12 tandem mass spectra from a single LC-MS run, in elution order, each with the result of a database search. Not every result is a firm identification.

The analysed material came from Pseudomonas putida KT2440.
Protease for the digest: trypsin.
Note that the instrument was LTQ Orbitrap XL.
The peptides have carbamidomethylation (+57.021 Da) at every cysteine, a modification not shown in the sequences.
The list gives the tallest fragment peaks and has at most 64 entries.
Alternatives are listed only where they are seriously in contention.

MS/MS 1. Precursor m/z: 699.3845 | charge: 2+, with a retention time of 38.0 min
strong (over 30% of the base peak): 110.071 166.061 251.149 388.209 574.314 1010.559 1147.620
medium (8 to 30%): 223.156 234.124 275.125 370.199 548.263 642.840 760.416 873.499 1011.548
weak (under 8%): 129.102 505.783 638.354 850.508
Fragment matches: 251.149 -> b2, 574.314 -> y10++, 1010.559 -> y9, 1147.620 -> y10, 388.209 -> b3, 110.071 -> imm. H, 642.840 -> y11++, 873.499 -> y8, 548.263 -> y5, 760.416 -> y7, 370.199 -> b3-H2O, 275.125 -> HH internal, 223.156 -> a2, 129.102 -> y1-H2O, 850.508 -> b7, 505.783 -> y9++, 638.354 -> b5
Suggested sequence: IHHHLLVGENTK [99%]
Molecular formula: C62H100N20O17 | Monoisotopic mass: 1396.7575 Da | Source protein: Bifunctional chorismate mutase/prephenate dehydratase (pheA, Q88M06) | Residues: 178-189

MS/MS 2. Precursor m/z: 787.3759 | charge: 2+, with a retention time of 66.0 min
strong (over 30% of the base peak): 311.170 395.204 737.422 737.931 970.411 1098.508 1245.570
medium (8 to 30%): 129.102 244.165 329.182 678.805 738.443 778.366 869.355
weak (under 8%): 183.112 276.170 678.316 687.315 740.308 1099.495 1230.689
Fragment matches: 970.411 -> y8, 395.204 -> y3, 1098.508 -> y9, 1245.570 -> y10, 311.170 -> b3-H2O, 678.805 -> y11-NH3++, 869.355 -> y7, 329.182 -> b3, 778.366 -> parent-H2O++, 276.170 -> FK internal, 678.316 -> y11-H2O++, 687.315 -> y11++, 740.308 -> y6, 183.112 -> b2-H2O
Suggested sequence: VTQFKTEETDGYR [99%]
Molecular formula: C68H104N18O25 | Monoisotopic mass: 1572.7420 Da | Source protein: Large ribosomal subunit protein uL3 (rplC, Q88QN5) | Residues: 35-47

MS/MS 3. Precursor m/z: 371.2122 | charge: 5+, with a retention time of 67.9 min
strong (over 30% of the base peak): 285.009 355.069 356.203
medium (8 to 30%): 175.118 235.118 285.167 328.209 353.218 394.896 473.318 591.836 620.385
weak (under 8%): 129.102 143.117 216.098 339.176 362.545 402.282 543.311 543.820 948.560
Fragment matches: 356.203 -> b3, 328.209 -> a3, 285.167 -> b2, 620.385 -> y5, 473.318 -> y4, 175.118 -> y1, 591.836 -> y10++, 394.896 -> y10+++, 235.118 -> PH internal, 543.311 -> y9++, 402.282 -> y3, 339.176 -> b3-NH3, 948.560 -> y8, 216.098 -> TN internal, 362.545 -> y9+++
Suggested sequence: RQAVTNPHNTLFAVKR [99%]
Molecular formula: C81H134N28O22 | Monoisotopic mass: 1851.0227 Da | Source protein: Chaperone protein DnaK (dnaK, Q88DU2) | Residues: 56-71

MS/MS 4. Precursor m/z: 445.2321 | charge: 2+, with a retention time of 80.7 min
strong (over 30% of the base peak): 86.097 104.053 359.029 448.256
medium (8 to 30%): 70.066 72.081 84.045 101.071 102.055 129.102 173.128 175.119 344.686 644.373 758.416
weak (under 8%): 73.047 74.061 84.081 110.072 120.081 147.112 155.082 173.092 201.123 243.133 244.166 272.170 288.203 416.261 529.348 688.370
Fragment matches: 86.097 -> imm. L/I, 104.053 -> imm. M, 175.119 -> y1, 758.416 -> y6, 644.373 -> y5, 84.045 -> imm. Q-NH3, 101.071 -> imm. Q, 529.348 -> y4, 416.261 -> y3, 288.203 -> y2
Suggested sequence: MNDLQLR [99%]
Molecular formula: C36H64N12O12S | Monoisotopic mass: 888.4487 Da | Source protein: CheW domain protein (PP_1489, Q88MS9) | Residues: 1-7

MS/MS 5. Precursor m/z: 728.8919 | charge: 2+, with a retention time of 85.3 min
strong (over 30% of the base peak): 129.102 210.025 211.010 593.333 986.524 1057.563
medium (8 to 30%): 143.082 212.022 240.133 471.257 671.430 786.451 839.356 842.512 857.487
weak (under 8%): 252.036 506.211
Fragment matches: 1057.563 -> y11, 986.524 -> y10, 593.333 -> y12++, 857.487 -> y9, 671.430 -> y7, 471.257 -> b5, 786.451 -> y8, 143.082 -> b2
Suggested sequence: AAEKAEADAALIARG [99%]
Molecular formula: C61H105N19O22 | Monoisotopic mass: 1455.7682 Da | Source protein: 4-hydroxy-3-methylbut-2-en-1-yl diphosphate synthase (flavodoxin) (ispG, Q88PJ7) | Residues: 355-369

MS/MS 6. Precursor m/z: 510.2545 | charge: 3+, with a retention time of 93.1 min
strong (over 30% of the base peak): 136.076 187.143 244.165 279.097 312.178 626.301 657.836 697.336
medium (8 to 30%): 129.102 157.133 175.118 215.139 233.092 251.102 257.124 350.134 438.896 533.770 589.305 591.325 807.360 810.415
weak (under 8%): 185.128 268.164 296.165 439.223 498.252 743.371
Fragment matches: 136.076 -> imm. Y, 279.097 -> b2, 697.336 -> y6, 626.301 -> y5, 312.178 -> y2, 810.415 -> y7, 251.102 -> a2, 350.134 -> b3, 175.118 -> y1, 157.133 -> AI-CO internal, 257.124 -> AGQ internal, 533.770 -> y10++, 185.128 -> AI internal, 498.252 -> y9++
Suggested sequence: YDAIAGQLAAQDHR [99%]
Molecular formula: C65H101N21O22 | Monoisotopic mass: 1527.7430 Da | Source protein: Phosphoenolpyruvate carboxylase (ppc, Q88MR4) | Residues: 150-163

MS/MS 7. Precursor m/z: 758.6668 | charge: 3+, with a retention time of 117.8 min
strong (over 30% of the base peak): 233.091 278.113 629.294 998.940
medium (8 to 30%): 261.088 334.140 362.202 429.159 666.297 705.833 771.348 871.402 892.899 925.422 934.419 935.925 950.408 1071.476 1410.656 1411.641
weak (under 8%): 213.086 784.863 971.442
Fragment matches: 998.940 -> y19++, 278.113 -> b2, 892.899 -> y17++, 666.297 -> y19+++, 1071.476 -> b10-H2O, 1410.656 -> y13, 362.202 -> y4, 261.088 -> b2-NH3, 950.408 -> y18++, 705.833 -> y13++, 925.422 -> y9, 429.159 -> PDTD internal, 213.086 -> PD internal, 784.863 -> y15++
Suggested sequence: YNPDTDSAPKMESFDVDTGGK [90%]
Molecular formula: C96H144N24O38S | Monoisotopic mass: 2272.9794 Da | Source protein: Succinate dehydrogenase iron-sulfur subunit (sdhB, Q88FA8) | Residues: 9-29

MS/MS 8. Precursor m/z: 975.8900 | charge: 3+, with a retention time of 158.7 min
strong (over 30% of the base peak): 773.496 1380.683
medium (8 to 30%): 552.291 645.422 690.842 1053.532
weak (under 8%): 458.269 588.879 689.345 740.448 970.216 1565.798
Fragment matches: 1380.683 -> y11, 773.496 -> b15++, 690.842 -> y11++, 645.422 -> b12++, 1053.532 -> y8, 689.345 -> y5, 970.216 -> parent-NH3+++, 588.879 -> b11++, 458.269 -> b4, 1565.798 -> y13, 740.448 -> b7
Suggested sequence: STRLPGKPLLLIAGKPMVQHVWEQAR [90%]
Molecular formula: C133H221N39O33S | Monoisotopic mass: 2924.6535 Da | Source protein: 3-deoxy-manno-octulosonate cytidylyltransferase (kdsB, Q88LM7) | Residues: 15-40

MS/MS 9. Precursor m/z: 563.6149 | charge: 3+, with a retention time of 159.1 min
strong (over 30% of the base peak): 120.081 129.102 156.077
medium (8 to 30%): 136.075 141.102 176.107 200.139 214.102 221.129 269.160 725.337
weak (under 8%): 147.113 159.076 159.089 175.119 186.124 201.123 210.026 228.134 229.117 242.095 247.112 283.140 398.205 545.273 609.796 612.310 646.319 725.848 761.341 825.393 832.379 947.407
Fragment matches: 120.081 -> imm. F, 156.077 -> y1, 200.139 -> b2, 269.160 -> y2, 761.341 -> y6, 646.319 -> y5, 545.273 -> y4, 612.310 -> b6-NH3, 947.407 -> y8, 283.140 -> PAN internal, 398.205 -> y3, 832.379 -> y7
Suggested sequence: AKFPANLDADTFELH [99%]
Molecular formula: C77H113N19O24 | Monoisotopic mass: 1687.8206 Da | Source protein: Omega-amidase YafV (PP_0859, Q88PJ1) | Residues: 249-263

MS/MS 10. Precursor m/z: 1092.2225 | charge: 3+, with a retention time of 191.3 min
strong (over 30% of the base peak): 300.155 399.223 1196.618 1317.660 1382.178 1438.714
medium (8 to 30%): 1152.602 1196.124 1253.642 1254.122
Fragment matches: 300.155 -> b3, 399.223 -> b4, 1317.660 -> y24++, 1382.178 -> y25++, 1438.714 -> y26++, 1196.618 -> y21++ isotope, 1196.124 -> y21++, 1152.602 -> y20++, 1253.642 -> y22++
Suggested sequence: DALVIEGADSPYVNFLVARPDNKDSEAIQK [60%]

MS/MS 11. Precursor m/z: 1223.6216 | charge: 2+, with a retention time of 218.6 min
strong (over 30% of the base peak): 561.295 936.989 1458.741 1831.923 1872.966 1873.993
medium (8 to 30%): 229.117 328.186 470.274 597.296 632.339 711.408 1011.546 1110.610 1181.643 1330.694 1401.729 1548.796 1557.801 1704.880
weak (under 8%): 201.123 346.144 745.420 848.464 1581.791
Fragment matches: 936.989 -> y17++, 1458.741 -> y13, 1872.966 -> y17, 1557.801 -> y14, 328.186 -> b3, 229.117 -> b2, 1011.546 -> y9, 470.274 -> y4, 1181.643 -> y11, 711.408 -> y7, 1110.610 -> y10, 1704.880 -> y15, 346.144 -> VMD internal, 201.123 -> a2, 848.464 -> y8
Suggested sequence: DIVMDPAFVNYAVYHAGLPTPR [90%]
Molecular formula: C113H168N28O31S | Monoisotopic mass: 2445.2151 Da | Source protein: Phospholipid/glycerol acyltransferase domain-containing protein (PP_0756, Q88PU2) | Residues: 145-166

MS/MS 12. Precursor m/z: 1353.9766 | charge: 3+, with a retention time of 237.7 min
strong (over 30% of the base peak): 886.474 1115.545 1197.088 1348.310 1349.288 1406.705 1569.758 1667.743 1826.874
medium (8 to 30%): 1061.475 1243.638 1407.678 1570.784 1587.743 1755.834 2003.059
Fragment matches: 1667.743 -> b14, 1348.310 -> parent-NH3+++, 1115.545 -> y9, 1197.088 -> y19++, 1406.705 -> y11, 1569.758 -> y12, 886.474 -> y7, 1826.874 -> y14, 1587.743 -> b26++, 1243.638 -> y10, 1755.834 -> y13
Suggested sequence: VREMIEEMASAYQEPEQVIAWYYKNDQQLNEVR [90%]
Molecular formula: C178H271N47O58S2 | Monoisotopic mass: 4058.9143 Da | Source protein: Trigger factor (tig, Q88KJ1) | Residues: 366-398